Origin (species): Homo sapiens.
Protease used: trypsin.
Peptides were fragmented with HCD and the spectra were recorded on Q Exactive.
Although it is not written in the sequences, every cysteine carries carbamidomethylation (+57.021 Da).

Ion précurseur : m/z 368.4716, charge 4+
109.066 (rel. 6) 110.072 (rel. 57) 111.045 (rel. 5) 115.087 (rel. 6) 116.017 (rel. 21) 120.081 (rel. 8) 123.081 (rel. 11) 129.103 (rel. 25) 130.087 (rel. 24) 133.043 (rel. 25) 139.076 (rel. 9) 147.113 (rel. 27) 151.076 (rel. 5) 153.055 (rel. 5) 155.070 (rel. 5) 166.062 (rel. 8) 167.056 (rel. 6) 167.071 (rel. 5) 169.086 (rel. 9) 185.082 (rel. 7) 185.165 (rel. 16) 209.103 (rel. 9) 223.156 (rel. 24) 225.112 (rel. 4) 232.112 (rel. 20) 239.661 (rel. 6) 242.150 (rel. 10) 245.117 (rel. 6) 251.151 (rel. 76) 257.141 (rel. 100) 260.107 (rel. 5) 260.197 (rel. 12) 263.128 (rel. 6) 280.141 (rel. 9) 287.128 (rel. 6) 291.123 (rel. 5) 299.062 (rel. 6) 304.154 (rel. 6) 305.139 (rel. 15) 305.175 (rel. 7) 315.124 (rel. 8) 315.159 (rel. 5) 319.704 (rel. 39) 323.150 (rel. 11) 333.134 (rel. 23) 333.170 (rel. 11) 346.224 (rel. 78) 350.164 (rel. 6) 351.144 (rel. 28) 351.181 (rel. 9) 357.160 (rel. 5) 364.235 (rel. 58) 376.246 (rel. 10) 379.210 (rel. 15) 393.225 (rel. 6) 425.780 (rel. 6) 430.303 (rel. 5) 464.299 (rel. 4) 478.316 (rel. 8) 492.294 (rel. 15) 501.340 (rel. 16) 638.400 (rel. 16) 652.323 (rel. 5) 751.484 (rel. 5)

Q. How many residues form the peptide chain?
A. 13 residues in total.

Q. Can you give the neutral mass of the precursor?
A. Multiplying (m/z − 1.00728) by 4 gives a neutral mass of 1469.857 Da.

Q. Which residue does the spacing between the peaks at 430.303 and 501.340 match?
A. A residue mass of 71.037, that of alanine (A), matches the observed gap of 71.037.

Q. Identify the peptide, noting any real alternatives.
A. HLLPCVIHAAVLK 99%

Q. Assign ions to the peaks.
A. 110.072 -> imm(H); 129.103 -> y1-H2O; 130.087 -> y1-NH3; 133.043 -> imm(C(cam)); 147.113 -> y1; 209.103 -> int. HA; 223.156 -> a2; 232.112 -> int. CV-CO; 242.150 -> int. AAV; 251.151 -> b2; 260.107 -> int. CV; 260.197 -> y2; 280.141 -> int. HAA; 319.704 -> y6^2; 346.224 -> b3-H2O; 357.160 -> int. PCV; 364.235 -> b3; 376.246 -> y7^2; 379.210 -> int. HAAV; 393.225 -> int. IHAA; 425.780 -> y8^2; 430.303 -> y4; 501.340 -> y5; 638.400 -> y6; 751.484 -> y7

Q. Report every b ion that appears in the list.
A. b2 and b3.

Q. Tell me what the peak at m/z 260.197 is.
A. You are looking at y2 at m/z 260.197, which corresponds to the last 2 residues (LK), charge 1+.

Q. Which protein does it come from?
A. Rab3 GTPase-activating protein catalytic subunit (RAB3GAP1, Q15042), residues 779 to 791.

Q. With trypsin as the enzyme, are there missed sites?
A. No, none.